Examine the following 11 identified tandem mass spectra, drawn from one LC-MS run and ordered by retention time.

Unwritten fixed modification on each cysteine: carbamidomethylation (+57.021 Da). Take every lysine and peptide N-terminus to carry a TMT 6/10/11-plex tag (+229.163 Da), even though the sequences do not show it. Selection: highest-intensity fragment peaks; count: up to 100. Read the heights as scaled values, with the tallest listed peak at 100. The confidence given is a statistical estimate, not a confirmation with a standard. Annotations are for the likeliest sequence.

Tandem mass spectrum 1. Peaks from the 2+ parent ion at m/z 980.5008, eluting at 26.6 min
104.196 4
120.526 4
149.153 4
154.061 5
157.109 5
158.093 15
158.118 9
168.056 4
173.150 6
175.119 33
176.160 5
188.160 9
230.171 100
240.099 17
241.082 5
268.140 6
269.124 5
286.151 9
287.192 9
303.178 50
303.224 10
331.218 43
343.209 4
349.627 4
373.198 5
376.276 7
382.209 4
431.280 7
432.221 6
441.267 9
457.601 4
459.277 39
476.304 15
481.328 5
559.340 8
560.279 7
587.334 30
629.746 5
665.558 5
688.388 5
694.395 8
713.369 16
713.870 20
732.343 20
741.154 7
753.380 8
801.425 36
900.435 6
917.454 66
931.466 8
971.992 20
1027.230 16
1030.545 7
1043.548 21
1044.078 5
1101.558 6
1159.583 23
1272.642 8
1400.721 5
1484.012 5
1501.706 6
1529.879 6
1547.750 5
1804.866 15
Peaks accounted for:
157.11 y1-H2O
158.09 y1-NH3
175.12 y1
230.17 cleaved tag
286.15 y2-NH3
303.18 y2
303.22 a1
331.22 b1
431.28 a2
432.22 y3
441.27 b2-H2O
459.28 b2
559.34 a3
560.28 y4
587.33 b3
688.39 b4
801.43 y6
900.44 b6-NH3
917.45 b6
971.99 parent-NH3++
1030.55 b7
1043.55 y8
1159.58 b8
1400.72 b10
Suggested sequence: TQQTNDIELQQEQR
ID confidence: almost certain, 99%
Could also be: none in contention
Monoisotopic mass: 1958.9860 Da; Neutral mass: 1958.987 Da

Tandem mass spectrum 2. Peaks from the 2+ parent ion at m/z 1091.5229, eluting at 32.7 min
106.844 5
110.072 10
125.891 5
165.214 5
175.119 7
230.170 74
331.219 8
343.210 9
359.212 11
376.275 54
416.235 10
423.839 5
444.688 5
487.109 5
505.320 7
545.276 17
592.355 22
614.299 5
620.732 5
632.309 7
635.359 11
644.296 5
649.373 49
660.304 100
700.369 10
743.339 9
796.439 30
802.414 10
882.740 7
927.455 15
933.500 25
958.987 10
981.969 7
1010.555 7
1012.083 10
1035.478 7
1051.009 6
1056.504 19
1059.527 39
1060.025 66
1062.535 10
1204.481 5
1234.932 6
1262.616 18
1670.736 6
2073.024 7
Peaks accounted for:
110.07 imm(H)
230.17 cleaved tag
331.22 a1
359.21 b1
376.28 y1
416.24 b2
505.32 y2
545.28 b3
592.36 y3
632.31 a4
649.37 y4
660.30 b4
743.34 b5-CH4SO
796.44 y5
933.50 y6
1056.50 b8-CH4SO
1059.53 parent-CH4SO++
1060.03 parent-CH4SO++ M+1
1062.54 y7
1262.62 y9
Suggested sequence: EGEDM(ox)IAEEHFGSEK
ID confidence: almost certain, 99%
Could also be: none in contention
Monoisotopic mass: 2181.0302 Da; Neutral mass: 2181.031 Da

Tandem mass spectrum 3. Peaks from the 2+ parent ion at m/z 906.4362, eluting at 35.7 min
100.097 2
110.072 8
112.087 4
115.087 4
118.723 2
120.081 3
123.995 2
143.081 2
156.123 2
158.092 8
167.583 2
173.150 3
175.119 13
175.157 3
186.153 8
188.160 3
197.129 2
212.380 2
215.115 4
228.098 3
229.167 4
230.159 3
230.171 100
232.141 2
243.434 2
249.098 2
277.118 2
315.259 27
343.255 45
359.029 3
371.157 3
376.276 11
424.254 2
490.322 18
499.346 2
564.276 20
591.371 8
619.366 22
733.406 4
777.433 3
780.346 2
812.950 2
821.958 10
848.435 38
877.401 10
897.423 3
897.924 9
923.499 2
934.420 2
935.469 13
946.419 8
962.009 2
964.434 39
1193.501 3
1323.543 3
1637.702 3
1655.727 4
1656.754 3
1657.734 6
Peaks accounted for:
112.09 imm(R-NH3)
120.08 imm(F)
158.09 y1-NH3
175.12 y1
215.12 y2-NH3
230.17 cleaved tag
232.14 y2
277.12 internal FE
315.26 a1
343.26 b1
371.16 internal PSEG
490.32 b2
564.28 y6
591.37 a3
619.37 b3
733.41 b4
780.35 y8
848.44 b5
877.40 y9
897.42 parent-H2O++
897.92 parent-NH3++
935.47 b6
946.42 y10-H2O
964.43 y10
1193.50 y12
Suggested sequence: LFENDSPSEGSTSGR
ID confidence: almost certain, 99%
Could also be: none in contention
Monoisotopic mass: 1810.8536 Da; Neutral mass: 1810.858 Da

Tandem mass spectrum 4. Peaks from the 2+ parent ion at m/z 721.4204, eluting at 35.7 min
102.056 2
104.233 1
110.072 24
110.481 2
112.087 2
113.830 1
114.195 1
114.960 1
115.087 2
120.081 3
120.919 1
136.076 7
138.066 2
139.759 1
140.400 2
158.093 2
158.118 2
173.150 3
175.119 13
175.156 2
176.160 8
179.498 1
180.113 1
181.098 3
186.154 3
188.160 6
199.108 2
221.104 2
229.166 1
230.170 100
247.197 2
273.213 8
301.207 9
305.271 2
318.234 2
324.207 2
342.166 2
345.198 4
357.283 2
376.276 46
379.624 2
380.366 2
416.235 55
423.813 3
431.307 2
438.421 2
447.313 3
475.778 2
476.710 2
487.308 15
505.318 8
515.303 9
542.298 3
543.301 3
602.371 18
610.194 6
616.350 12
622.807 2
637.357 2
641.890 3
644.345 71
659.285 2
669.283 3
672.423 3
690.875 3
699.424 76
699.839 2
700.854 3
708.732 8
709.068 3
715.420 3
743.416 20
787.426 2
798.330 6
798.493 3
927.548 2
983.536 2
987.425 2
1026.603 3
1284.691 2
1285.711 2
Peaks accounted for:
102.06 imm(E)
230.17 cleaved tag
273.21 a1
301.21 b1
376.28 y1
416.24 b2
487.31 a3
505.32 y2
515.30 b3
602.37 y3
616.35 a4
644.35 b4
699.42 y4
715.42 a5
743.42 b5
798.49 y5
1026.60 y7
Suggested sequence: ADVEVPPEK
ID confidence: almost certain, 99%
Could also be: none in contention
Monoisotopic mass: 1440.8230 Da; Neutral mass: 1440.826 Da

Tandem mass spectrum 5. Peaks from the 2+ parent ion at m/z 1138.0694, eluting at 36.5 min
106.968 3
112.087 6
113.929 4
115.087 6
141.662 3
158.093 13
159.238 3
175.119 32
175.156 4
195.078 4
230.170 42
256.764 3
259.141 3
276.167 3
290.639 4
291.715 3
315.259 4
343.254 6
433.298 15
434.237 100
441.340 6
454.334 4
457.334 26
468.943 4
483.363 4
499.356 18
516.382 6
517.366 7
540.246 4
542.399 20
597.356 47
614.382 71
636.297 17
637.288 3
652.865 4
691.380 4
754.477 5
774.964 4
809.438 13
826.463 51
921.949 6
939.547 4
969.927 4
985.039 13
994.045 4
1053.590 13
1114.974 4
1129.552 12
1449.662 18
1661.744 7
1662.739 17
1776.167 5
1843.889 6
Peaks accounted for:
112.09 imm(R-NH3)
158.09 y1-NH3
175.12 y1
230.17 cleaved tag
259.14 y2-NH3
276.17 y2
315.26 a1
343.25 b1
434.24 y4
499.36 b2
597.36 b3-NH3
614.38 b3
636.30 y6
809.44 b5-NH3
826.46 b5
939.55 b6
1053.59 b7
1129.55 parent-NH3++
1449.66 y13
1661.74 y15
Suggested sequence: LRDPDINPCLSESDASTR
ID confidence: almost certain, 99%
Could also be: none in contention
Monoisotopic mass: 2274.1113 Da; Neutral mass: 2274.124 Da

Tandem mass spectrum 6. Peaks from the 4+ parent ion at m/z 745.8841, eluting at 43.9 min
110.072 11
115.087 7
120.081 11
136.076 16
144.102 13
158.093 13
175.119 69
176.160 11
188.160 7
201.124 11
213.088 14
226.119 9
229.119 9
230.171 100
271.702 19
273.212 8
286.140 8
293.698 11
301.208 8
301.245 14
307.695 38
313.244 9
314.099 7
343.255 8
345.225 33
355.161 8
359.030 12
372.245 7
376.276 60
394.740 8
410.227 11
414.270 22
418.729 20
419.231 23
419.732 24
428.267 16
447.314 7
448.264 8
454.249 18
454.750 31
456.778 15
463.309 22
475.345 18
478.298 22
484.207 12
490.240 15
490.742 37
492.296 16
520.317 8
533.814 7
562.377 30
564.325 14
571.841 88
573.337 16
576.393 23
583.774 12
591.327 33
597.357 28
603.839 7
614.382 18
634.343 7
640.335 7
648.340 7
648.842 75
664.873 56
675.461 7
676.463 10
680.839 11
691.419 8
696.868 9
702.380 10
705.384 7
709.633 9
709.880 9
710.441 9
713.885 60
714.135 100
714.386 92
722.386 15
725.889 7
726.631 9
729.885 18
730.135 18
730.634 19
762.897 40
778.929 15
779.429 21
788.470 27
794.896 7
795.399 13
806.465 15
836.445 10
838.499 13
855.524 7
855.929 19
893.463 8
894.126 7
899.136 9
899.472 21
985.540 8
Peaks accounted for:
158.09 y1-NH3
175.12 y1
230.17 cleaved tag
307.70 b3++
343.26 b1
345.23 y3
428.27 b5++
448.26 b6-NH3++
456.78 b6++
492.30 b7++
571.84 y8-CH4SO++
573.34 y5
597.36 b3-NH3
603.84 y8++
614.38 b3
664.87 y10-CH4SO++
680.84 b10++
696.87 y10++
702.38 y6
710.44 b4-NH3
729.89 parent-CH4SO++++
730.14 parent-CH4SO++++ M+1
794.90 b12++
795.40 b12++ M+1
838.50 b5-NH3
855.52 b5
Suggested sequence: LRDLQGAM(ox)DDLDADM(ox)KEVEAVR
ID confidence: almost certain, 99%
Could also be: none in contention
Monoisotopic mass: 2979.5047 Da; Neutral mass: 2979.507 Da

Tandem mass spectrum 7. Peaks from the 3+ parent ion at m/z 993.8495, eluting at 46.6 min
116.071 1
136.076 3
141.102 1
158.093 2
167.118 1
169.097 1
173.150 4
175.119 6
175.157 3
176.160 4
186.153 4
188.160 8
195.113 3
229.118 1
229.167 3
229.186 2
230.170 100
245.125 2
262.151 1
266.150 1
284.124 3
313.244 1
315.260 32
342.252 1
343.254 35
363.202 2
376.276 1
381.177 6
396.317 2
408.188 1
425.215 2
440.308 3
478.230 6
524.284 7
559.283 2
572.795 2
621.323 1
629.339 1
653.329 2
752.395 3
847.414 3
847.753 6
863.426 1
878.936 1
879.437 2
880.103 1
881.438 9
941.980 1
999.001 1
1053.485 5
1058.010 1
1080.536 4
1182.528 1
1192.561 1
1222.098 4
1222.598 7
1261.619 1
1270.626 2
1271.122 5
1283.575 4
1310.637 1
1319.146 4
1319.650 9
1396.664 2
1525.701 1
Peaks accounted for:
136.08 imm(Y)
141.10 internal PA-CO
158.09 y1-NH3
167.12 internal PP-CO
169.10 internal PA
175.12 y1
195.11 internal PP
229.12 internal EV
230.17 cleaved tag
245.13 y2-NH3
262.15 y2
266.15 internal PPA
284.12 internal PAD
315.26 a1
343.25 b1
363.20 internal PPPA
381.18 internal PPAD
408.19 y3-NH3
425.22 y3
440.31 b2
478.23 internal PPPAD
524.28 y4
653.33 y5
752.40 y6
847.41 y20+++
847.75 y20+++ M+1
863.43 y7-H2O
881.44 y7
941.98 y14++
999.00 y15++
1053.49 y9
1080.54 y16++
1182.53 y10
1222.10 y19++
1222.60 y19++ M+1
1261.62 y20-H2O++
1270.63 y20++
1271.12 y20++ M+1
1283.58 y11
1310.64 y21-NH3++
1319.15 y21++
1319.65 y21++ M+1
1396.66 y12
1525.70 y13
Suggested sequence: LPPPADYNKEITEGDEVEVYSR
ID confidence: almost certain, 99%
Could also be: none in contention
Monoisotopic mass: 2978.5279 Da; Neutral mass: 2978.527 Da

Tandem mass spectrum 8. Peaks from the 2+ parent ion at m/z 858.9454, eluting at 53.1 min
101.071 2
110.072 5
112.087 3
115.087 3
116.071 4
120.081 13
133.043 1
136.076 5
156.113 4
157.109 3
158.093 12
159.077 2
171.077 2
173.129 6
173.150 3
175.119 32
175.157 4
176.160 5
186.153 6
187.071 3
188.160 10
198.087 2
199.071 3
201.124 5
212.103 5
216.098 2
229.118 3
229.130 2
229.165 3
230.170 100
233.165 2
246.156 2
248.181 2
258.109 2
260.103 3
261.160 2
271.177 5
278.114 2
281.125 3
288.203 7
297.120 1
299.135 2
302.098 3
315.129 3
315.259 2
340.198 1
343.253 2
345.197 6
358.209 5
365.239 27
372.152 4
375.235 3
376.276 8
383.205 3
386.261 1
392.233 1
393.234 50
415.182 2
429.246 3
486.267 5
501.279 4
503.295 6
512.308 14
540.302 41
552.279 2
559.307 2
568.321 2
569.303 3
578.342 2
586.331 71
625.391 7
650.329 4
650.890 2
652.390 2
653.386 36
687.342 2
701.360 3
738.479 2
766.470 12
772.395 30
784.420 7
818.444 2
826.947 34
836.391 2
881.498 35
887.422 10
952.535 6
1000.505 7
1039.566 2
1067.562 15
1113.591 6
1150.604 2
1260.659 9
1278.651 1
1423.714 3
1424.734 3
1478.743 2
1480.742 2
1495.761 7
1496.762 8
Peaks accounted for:
101.07 imm(Q)
112.09 imm(R-NH3)
120.08 imm(F)
136.08 imm(Y)
157.11 y1-H2O
158.09 y1-NH3
159.08 internal DA-CO
173.13 internal SL-CO
175.12 y1
187.07 internal DA
198.09 internal QS-H2O
201.12 internal SL
216.10 internal QS
229.12 internal LD
230.17 cleaved tag
233.17 internal FL-CO
261.16 internal FL
271.18 y2-NH3
288.20 y2
302.10 internal DAD
358.21 y3-NH3
365.24 a1
375.24 y3
393.23 b1
415.18 internal LDAD
486.27 y4-NH3
503.30 y4
512.31 a2
540.30 b2
586.33 y5-CH4SO
625.39 a3
650.33 y5
653.39 b3
701.36 y6-CH4SO
738.48 a4
766.47 b4
772.40 y7-CH4SO
826.95 parent-CH4SO++
836.39 y7
881.50 b5
887.42 y8-CH4SO
952.54 b6
1000.51 y9-CH4SO
1039.57 a7
1067.56 b7
1113.59 y10-CH4SO
1150.60 b8-CH4SO
1260.66 y11-CH4SO
1278.65 b9-CH4SO
Suggested sequence: YFLLDADM(ox)QSLR
ID confidence: almost certain, 99%
Could also be: none in contention
Monoisotopic mass: 1715.8755 Da; Neutral mass: 1715.876 Da

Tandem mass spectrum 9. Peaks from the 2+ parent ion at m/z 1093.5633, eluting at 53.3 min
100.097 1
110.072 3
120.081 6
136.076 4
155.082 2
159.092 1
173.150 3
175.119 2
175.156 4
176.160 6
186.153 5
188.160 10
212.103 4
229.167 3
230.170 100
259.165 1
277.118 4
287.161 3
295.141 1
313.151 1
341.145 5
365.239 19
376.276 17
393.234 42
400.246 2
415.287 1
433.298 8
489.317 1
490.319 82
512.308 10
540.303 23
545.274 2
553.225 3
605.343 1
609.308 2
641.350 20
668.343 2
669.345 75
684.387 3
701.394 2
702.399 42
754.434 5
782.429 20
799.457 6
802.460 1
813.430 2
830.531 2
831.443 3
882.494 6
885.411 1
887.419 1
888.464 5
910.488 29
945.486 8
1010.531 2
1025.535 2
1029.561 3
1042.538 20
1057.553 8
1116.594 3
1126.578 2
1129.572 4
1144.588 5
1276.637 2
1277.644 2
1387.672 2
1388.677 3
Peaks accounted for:
120.08 imm(F)
136.08 imm(Y)
155.08 internal PG
212.10 internal PGG
230.17 cleaved tag
277.12 internal FE
341.15 internal PGGE
365.24 a1
376.28 y1
393.23 b1
415.29 y2-H2O
433.30 y2
490.32 y3
512.31 a2
540.30 b2
553.23 internal PGGEPD
605.34 y4
641.35 a3
669.35 b3
684.39 y5-H2O
702.40 y5
754.43 a4
782.43 b4
813.43 y6-H2O
831.44 y6
882.49 a5
888.46 y7
910.49 b5
945.49 y8
1029.56 a6
1042.54 y9
1057.55 b6
1116.59 a7
1126.58 b7-H2O
1129.57 y10
1144.59 b7
1276.64 y11
1277.64 y11 M+1
1387.67 y12-NH3
1388.68 y12-NH3 M+1
Suggested sequence: YFEIQFSPGGEPDGGK
ID confidence: almost certain, 99%
Could also be: none in contention
Monoisotopic mass: 2185.1097 Da; Neutral mass: 2185.112 Da

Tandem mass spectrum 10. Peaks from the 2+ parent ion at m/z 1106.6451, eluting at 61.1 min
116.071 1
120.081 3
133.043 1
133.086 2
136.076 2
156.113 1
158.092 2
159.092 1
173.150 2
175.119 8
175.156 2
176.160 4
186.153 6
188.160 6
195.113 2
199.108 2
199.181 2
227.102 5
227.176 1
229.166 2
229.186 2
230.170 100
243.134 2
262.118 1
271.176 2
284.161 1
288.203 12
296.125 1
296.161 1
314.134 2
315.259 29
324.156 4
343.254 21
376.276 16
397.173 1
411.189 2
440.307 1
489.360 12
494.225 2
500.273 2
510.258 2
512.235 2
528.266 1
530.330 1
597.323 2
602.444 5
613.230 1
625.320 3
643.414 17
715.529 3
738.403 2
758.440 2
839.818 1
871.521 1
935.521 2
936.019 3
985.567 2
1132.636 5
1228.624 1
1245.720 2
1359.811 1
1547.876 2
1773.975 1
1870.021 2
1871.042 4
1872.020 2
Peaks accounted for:
120.08 imm(F)
158.09 y1-NH3
175.12 y1
230.17 cleaved tag
271.18 y2-NH3
288.20 y2
296.13 internal PES-H2O
314.13 internal PES
315.26 a1
324.16 internal PPE
343.25 b1
411.19 internal PPES
440.31 b2
512.24 internal PPEST
528.27 internal PESTL
530.33 y4
625.32 internal PPESTL
643.41 y5
758.44 y6
871.52 y7
935.52 y16++
936.02 y16++ M+1
985.57 y8
1132.64 y9
1245.72 y10
1870.02 y16
Suggested sequence: IPPESTLIFNIDLLEIR
ID confidence: almost certain, 99%
Could also be: none in contention
Monoisotopic mass: 2211.2718 Da; Neutral mass: 2211.276 Da

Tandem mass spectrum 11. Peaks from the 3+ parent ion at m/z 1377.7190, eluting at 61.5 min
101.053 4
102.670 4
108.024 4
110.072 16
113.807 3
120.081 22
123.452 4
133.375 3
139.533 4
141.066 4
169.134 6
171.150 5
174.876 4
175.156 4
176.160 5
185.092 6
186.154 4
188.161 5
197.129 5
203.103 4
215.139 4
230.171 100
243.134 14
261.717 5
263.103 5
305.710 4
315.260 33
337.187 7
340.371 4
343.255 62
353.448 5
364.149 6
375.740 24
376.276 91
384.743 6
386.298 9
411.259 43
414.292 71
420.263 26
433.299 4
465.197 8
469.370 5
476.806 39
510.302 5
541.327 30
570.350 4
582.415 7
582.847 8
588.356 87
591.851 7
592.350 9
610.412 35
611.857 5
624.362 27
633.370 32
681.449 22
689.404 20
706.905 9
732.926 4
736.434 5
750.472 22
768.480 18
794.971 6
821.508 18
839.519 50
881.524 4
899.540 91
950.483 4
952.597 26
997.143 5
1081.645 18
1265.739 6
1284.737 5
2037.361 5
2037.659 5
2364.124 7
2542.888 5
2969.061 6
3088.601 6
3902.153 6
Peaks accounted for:
110.07 imm(H)
120.08 imm(F)
169.13 internal PV-CO
185.09 internal TT-H2O
197.13 internal PV
203.10 internal TT
215.14 internal LT
230.17 cleaved tag
243.13 internal LE
263.10 internal FD
315.26 a1
343.26 b1
364.15 internal TFD
376.28 y1
386.30 a2
414.29 b2
465.20 internal TTFD
570.35 y3-H2O
582.42 a4
588.36 y3
610.41 b4
681.45 b5
689.40 y4
750.47 b6-H2O
768.48 b6
821.51 b7-H2O
839.52 b7
881.52 y6-H2O
899.54 y6
952.60 b8
1081.65 b9
1265.74 b11-H2O
Suggested sequence: IAPVASALETTFDVVAAFSGVDLEGGTCSHPLTPDK
ID confidence: highly likely, 90%
Could also be: none in contention
Monoisotopic mass: 4130.1288 Da; Neutral mass: 4130.135 Da

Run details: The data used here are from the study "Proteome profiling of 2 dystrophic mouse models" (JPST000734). Taxon: Mus musculus. The sample: strain: C57BL/6 background; material: tibialis anterior muscle; health: mixed: healthy and Duchenne muscular dystrophy models; multiplexed genotypes: wild type, mdx, mdx52 (3 mice each); fraction: IEF fraction 25. Protein cleavage by trypsin. The mass spectrometer used was Q Exactive, with HCD as the fragmentation method.